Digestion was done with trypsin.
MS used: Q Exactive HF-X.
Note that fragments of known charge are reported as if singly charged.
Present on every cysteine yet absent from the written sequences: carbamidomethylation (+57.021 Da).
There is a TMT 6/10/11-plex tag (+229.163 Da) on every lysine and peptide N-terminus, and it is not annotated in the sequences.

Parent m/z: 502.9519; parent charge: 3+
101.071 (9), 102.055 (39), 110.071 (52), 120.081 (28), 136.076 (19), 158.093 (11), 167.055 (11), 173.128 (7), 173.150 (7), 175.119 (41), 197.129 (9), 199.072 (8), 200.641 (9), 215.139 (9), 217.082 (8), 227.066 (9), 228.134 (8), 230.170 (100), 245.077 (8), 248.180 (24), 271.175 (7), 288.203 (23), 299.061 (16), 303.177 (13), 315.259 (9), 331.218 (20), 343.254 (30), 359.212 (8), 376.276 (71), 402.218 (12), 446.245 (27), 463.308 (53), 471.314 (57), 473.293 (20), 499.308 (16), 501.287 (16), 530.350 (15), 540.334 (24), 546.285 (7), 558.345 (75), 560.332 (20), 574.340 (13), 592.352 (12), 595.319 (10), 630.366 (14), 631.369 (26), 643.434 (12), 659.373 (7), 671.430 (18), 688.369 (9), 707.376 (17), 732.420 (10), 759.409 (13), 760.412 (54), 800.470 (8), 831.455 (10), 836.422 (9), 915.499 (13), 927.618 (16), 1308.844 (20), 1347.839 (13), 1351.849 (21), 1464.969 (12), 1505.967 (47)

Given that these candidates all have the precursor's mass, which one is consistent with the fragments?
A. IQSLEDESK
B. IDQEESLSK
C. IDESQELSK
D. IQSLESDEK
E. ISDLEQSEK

Which one? A, IQSLEDESK.

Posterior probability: 0.99
Ions assigned: 101.071 = imm(Q) | 102.055 = imm(E) | 230.170 = tag ion | 315.259 = a1 | 343.254 = b1 | 376.276 = y1 | 463.308 = y2 | 471.314 = b2 | 530.350 = a3 | 540.334 = b3-H2O | 558.345 = b3 | 574.340 = y3-H2O | 592.352 = y3 | 643.434 = a4 | 671.430 = b4 | 707.376 = y4 | 800.470 = b5 | 836.422 = y5 | 915.499 = b6